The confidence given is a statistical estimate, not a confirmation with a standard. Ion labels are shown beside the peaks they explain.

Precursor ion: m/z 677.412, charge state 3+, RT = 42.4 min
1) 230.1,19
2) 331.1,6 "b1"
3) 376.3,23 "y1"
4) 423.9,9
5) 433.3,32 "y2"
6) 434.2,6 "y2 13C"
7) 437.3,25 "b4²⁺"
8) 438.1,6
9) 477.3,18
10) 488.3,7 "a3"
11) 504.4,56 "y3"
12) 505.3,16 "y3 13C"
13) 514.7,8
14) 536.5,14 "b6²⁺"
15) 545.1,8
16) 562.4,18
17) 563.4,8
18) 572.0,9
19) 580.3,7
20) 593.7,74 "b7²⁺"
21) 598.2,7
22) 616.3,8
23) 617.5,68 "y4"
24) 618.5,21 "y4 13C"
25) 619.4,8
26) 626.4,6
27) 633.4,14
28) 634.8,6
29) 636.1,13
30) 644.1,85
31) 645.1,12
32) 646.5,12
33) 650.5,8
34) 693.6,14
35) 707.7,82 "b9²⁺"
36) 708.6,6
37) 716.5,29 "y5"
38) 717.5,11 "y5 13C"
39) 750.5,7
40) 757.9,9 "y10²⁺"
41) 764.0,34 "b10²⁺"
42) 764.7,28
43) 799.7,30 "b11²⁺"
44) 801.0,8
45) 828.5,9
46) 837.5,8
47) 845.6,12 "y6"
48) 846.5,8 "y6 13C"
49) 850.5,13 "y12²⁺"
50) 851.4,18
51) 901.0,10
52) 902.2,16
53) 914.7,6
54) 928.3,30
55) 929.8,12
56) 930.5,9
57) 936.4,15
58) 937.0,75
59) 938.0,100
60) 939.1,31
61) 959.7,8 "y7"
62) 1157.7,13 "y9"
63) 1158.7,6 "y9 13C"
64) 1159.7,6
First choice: [TMT6plex]-TGQK[TMT6plex]PTNEVLAGK[TMT6plex] (confidence 0.99)
Molecular formula: C81[13C]12H159N20[15N]3O26; Calculated monoisotopic mass: 2029.2140 Da; Backbone bonds with an ion: 10 of 12; Neutral mass: 2029.214 Da; Order not shown by the fragments: G2-Q3, P5-T6

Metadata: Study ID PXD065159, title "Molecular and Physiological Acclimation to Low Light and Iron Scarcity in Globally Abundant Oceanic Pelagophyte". Sample from Pelagomonas calceolata. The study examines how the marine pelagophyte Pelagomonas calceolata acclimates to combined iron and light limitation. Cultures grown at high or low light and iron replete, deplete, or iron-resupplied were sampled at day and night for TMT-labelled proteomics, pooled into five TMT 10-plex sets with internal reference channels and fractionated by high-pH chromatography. Sample details: strain: CCMP1756; material: cells; medium: Aquil synthetic seawater; mixed conditions: iron replete, deplete and resupply at high and low light, day and night, plus pooled reference; fraction: 4. Enzyme used for proteolysis: trypsin. Fragmentation by CID; spectra measured on LTQ Orbitrap Velos. Fragment tolerance: 0.5 m/z.